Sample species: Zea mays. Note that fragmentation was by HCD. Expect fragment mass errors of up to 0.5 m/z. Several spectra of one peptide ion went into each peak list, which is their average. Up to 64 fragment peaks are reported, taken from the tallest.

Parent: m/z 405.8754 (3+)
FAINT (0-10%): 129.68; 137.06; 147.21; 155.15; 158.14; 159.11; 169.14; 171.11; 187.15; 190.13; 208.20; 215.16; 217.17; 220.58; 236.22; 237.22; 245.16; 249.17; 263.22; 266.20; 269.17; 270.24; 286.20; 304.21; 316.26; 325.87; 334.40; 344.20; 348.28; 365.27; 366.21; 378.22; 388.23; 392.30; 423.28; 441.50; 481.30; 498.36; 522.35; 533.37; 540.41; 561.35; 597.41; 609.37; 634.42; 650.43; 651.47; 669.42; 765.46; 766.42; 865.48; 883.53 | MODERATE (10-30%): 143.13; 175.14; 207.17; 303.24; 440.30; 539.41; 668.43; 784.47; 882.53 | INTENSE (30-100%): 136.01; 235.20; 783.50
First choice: VAYVDEVHQR (99%)
Mods: none | Order not shown by the fragments: V1-A2
Assigned peaks: 136.01 immonium Y, 143.13 a2, 158.14 y1-NH3, 171.11 b2, 175.14 y1, 286.20 y2-NH3, 303.24 y2, 392.30 y6++, 423.28 y3-NH3, 440.30 y3, 522.35 y4-NH3, 539.41 y4, 540.41 y4 M+1, 650.43 y5-H2O, 668.43 y5, 669.42 y5 M+1, 783.50 y6, 784.47 y6 M+1, 882.53 y7, 883.53 y7 M+1